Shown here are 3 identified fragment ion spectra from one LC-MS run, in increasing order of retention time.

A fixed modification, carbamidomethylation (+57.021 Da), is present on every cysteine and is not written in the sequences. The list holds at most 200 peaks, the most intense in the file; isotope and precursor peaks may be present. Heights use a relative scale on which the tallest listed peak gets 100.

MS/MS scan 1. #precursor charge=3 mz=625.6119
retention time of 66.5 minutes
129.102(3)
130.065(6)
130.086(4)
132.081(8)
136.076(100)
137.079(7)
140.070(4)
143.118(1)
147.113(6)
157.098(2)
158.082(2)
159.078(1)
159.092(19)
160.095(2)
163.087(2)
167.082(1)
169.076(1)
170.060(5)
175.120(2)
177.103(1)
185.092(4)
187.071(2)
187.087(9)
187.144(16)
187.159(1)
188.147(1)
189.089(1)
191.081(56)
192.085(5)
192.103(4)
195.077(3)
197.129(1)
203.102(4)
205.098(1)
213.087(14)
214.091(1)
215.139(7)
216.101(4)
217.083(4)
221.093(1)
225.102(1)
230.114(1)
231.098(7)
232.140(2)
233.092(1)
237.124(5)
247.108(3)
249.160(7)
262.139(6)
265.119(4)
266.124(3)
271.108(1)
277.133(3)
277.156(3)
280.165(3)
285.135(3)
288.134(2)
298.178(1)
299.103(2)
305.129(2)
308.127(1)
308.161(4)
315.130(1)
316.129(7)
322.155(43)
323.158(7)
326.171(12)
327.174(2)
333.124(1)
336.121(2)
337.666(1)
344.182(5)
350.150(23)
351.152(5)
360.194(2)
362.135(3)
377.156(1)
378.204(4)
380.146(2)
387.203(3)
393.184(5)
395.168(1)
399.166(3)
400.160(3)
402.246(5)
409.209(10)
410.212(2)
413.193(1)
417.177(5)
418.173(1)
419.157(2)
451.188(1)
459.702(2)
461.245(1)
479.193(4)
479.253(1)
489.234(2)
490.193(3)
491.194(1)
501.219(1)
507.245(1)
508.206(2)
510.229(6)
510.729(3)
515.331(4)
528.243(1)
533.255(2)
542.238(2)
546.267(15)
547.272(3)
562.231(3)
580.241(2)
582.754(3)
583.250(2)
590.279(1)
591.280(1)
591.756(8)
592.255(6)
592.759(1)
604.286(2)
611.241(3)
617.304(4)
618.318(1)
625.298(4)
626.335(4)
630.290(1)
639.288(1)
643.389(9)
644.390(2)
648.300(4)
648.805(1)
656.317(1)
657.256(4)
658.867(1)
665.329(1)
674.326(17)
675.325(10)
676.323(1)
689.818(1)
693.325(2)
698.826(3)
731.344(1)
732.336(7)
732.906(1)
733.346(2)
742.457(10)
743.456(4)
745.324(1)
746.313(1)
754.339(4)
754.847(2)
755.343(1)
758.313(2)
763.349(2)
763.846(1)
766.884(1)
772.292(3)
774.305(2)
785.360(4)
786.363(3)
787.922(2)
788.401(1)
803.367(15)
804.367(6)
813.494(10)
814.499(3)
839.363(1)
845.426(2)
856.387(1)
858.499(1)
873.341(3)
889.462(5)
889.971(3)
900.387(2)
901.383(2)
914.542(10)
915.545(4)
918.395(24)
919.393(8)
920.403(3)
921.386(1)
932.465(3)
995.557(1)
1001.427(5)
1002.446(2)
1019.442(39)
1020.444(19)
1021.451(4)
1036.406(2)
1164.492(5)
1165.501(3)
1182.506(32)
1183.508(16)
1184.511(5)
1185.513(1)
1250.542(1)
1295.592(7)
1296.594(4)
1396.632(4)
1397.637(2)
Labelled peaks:
147.113: y1
262.139: y2
409.209: y3
546.267: y4
617.304: y5
674.326: y6
337.666: y6(2+)
803.367: y7
918.395: y8
459.702: y8(2+)
1019.442: y9
510.229: y9(2+)
1182.506: y10
591.756: y10(2+)
1295.592: y11
648.300: y11(2+)
1396.632: y12
698.826: y12(2+)
763.349: y13(2+)
350.150: b2
479.193: b3
580.241: b4
693.325: b5
856.387: b6
129.102: y1-H2O
130.086: y1-NH3
656.317: y6-H2O
785.360: y7-H2O
393.184: y7-H2O(2+)
900.387: y8-H2O
451.188: y8-NH3(2+)
1001.427: y9-H2O
501.219: y9-H2O(2+)
1164.492: y10-H2O
582.754: y10-H2O(2+)
639.288: y11-H2O(2+)
689.818: y12-H2O(2+)
754.339: y13-H2O(2+)
562.231: b4-H2O
322.155: a2
665.329: a5
159.078: internal EG-CO
187.071: internal EG
187.144: internal TL-CO
189.089: internal TD-CO
197.129: internal TL-H2O
203.102: internal ET-CO
213.087: internal ET-H2O
215.139: internal TL
217.083: internal TD
231.098: internal ET
237.124: internal YT-CO
247.108: internal YT-H2O
249.160: internal LY-CO
265.119: internal YT
266.124: internal GAH
277.156: internal LY
285.135: internal HF
288.134: internal WE-CO
316.129: internal WE
326.171: internal ETL-H2O
344.182: internal ETL
360.194: internal TLY-H2O
362.135: internal YTD-H2O
378.204: internal TLY
380.146: internal YTD
395.168: internal EGAH
399.166: internal WET-H2O
400.160: internal HFD
413.193: internal GAHF
417.177: internal WET
479.253: internal TLYT
507.245: internal ETLY
136.076: imm(Y)
159.092: imm(W)
137.079: imm(Y) M+1
160.095: imm(W) M+1
188.147: internal TL-CO M+1
214.091: internal ET-H2O M+1
323.158: a2 M+1
327.174: internal ETL-H2O M+1
351.152: b2 M+1
410.212: y3 M+1
510.729: y9(2+) M+1
547.272: y4 M+1
583.250: y10-H2O(2+) M+1
592.255: y10(2+) M+1
592.759: y10(2+) M+2
648.805: y11(2+) M+1
675.325: y6 M+1
676.323: y6 M+2
754.847: y13-H2O(2+) M+1
755.343: y13-H2O(2+) M+2
763.846: y13(2+) M+1
786.363: y7-H2O M+1
804.367: y7 M+1
901.383: y8-H2O M+1
919.393: y8 M+1
920.403: y8 M+2
1020.444: y9 M+1
1021.451: y9 M+2
1165.501: y10-H2O M+1
1183.508: y10 M+1
1184.511: y10 M+2
1185.513: y10 M+3
1296.594: y11 M+1
1397.637: y12 M+1
Candidate: YWETLYTDEGAHFDK 0.99

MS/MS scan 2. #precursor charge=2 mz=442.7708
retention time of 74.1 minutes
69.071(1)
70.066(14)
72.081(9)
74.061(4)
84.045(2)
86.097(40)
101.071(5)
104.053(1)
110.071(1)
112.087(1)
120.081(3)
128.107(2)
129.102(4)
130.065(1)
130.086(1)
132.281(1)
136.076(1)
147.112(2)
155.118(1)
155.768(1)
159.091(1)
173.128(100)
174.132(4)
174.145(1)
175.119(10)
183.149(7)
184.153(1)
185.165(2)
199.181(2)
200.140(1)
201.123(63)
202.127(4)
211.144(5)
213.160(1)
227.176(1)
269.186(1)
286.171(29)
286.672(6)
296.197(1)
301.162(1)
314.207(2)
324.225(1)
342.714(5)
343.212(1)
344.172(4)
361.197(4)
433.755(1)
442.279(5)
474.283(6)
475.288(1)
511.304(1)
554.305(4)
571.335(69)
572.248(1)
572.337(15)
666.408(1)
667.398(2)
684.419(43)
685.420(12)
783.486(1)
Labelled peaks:
175.119: y1
361.197: y2
474.283: y3
571.335: y4
286.171: y4(2+)
684.419: y5
342.714: y5(2+)
783.486: y6
201.123: b2
314.207: b3
344.172: y2-NH3
554.305: y4-NH3
667.398: y5-NH3
296.197: b3-H2O
74.061: a1
173.128: a2
183.149: internal LP-CO
185.165: internal VL-CO
211.144: internal LP
213.160: internal VL
70.066: imm(P)
72.081: imm(V)
86.097: imm(L/I)
112.087: imm(R-NH3)
159.091: imm(W)
174.132: a2 M+1
184.153: internal LP-CO M+1
202.127: b2 M+1
286.672: y4(2+) M+1
343.212: y5(2+) M+1
475.288: y3 M+1
572.337: y4 M+1
685.420: y5 M+1
Candidate: TVLPIWR 0.99

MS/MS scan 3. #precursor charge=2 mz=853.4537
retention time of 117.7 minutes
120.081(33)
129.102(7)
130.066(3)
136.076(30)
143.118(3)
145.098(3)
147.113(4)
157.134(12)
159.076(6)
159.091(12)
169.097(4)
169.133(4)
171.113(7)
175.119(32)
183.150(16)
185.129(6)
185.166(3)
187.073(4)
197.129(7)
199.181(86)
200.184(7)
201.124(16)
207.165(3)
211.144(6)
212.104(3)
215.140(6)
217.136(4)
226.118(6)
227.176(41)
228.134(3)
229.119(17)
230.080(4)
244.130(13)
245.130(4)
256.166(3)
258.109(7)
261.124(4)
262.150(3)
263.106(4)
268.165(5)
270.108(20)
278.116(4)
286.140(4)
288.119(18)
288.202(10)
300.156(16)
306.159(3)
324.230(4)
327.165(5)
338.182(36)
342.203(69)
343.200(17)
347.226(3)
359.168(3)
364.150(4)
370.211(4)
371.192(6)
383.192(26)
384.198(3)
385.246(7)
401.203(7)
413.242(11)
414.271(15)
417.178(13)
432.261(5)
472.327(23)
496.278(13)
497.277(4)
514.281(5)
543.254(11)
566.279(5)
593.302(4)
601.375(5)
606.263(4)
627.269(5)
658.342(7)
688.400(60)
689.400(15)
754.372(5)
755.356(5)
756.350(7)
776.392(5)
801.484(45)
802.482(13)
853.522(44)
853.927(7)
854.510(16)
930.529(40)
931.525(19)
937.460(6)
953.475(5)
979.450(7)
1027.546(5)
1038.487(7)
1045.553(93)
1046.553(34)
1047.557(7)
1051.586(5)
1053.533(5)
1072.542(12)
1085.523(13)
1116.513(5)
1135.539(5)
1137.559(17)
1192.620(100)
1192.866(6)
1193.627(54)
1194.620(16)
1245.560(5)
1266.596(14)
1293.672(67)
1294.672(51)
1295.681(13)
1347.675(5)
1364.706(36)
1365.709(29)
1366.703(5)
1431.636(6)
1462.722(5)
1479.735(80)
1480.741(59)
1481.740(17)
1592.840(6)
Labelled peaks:
175.119: y1
288.202: y2
472.327: y4
601.375: y5
688.400: y6
801.484: y7
930.529: y8
1045.553: y9
1192.620: y10
1293.672: y11
1364.706: y12
1479.735: y13
227.176: b2
342.203: b3
413.242: b4
514.281: b5
776.392: b7
1027.546: y9-H2O
1347.675: y12-NH3
1462.722: y13-NH3
496.278: b5-H2O
199.181: a2
385.246: a4
157.134: internal AL-CO
159.076: internal DA-CO
185.129: internal AL
187.073: internal DA
201.124: internal IS
229.119: internal LD
263.106: internal FD
270.108: internal DAT-H2O
288.119: internal DAT
300.156: internal LDA
364.150: internal TFD
401.203: internal LDAT
120.081: imm(F)
200.184: a2 M+1
497.277: b5-H2O M+1
689.400: y6 M+1
802.482: y7 M+1
931.525: y8 M+1
1046.553: y9 M+1
1047.557: y9 M+2
1193.627: y10 M+1
1194.620: y10 M+2
1294.672: y11 M+1
1295.681: y11 M+2
1365.709: y12 M+1
1366.703: y12 M+2
1480.741: y13 M+1
1481.740: y13 M+2
Candidate: ILDATFDEISEALLR 0.99

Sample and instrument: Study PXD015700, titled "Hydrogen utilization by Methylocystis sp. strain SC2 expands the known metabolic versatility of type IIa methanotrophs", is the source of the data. The sample was obtained from Methylocystis hydrogenophila. Cell pellets lysed by sonication in 2% sodium deoxycholate with TCEP at 95 °C, alkylated with iodoacetamide, digested with LysC and trypsin, SDC removed with TFA, C18 desalted; label-free LC-MS/MS on Q Exactive. Experimental condition: strain: SC2; material: cells. Protease used: trypsin. What were the spectra measured on? Q Exactive.